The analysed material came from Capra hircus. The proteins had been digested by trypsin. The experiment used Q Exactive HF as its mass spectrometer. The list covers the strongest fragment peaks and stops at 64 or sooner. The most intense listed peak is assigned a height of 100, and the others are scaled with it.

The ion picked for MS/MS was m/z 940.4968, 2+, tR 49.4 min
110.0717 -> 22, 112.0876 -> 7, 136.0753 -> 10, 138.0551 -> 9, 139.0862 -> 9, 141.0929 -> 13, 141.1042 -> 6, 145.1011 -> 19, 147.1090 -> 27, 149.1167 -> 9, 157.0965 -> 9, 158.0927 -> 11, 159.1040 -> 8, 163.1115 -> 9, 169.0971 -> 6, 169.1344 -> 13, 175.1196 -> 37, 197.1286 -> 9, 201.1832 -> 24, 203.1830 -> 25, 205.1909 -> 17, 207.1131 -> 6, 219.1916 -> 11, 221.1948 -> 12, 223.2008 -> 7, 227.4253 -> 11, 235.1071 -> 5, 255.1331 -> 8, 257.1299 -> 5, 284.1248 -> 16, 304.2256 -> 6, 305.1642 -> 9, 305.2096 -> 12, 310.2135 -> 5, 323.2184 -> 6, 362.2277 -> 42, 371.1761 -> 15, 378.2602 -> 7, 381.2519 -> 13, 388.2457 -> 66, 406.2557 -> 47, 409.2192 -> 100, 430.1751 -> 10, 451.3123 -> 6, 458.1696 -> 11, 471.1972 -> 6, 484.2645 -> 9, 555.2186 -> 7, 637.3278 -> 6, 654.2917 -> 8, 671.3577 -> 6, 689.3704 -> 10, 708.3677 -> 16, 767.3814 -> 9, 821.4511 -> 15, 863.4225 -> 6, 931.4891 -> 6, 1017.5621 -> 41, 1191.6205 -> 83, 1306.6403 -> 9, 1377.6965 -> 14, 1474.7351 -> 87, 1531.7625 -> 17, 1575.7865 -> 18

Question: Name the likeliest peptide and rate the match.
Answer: [+304.2054]-TPADC[+71.0371]PVIAIDSFR
P(correct): 90%

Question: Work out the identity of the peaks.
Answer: {"112.0876": "immonium R-NH3", "158.0927": "y1-NH3", "169.0971": "internal PA", "169.1344": "internal PV-CO", "175.1196": "y1", "197.1286": "internal PV", "207.1131": "internal SF-CO", "235.1071": "internal SF", "284.1248": "internal PAD", "305.1642": "y2-NH3", "310.2135": "internal PVI", "371.1761": "internal C[+71.0371]PV", "378.2602": "a1", "381.2519": "internal PVIA", "406.2557": "b1", "409.2192": "y3", "458.1696": "internal PADC[+71.0371]", "555.2186": "internal PADC[+71.0371]P", "637.3278": "y5", "654.2917": "internal PADC[+71.0371]PV", "671.3577": "b4-H2O", "689.3704": "b4", "708.3677": "y6", "821.4511": "y7", "863.4225": "b5", "931.4891": "parent-H2O²⁺", "1017.5621": "y9", "1191.6205": "y10", "1306.6403": "y11", "1377.6965": "y12", "1474.7351": "y13"}

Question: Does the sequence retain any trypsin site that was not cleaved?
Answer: None.

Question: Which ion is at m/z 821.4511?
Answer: m/z 821.4511: y7, the last 7 residues (IAIDSFR), charge 1+.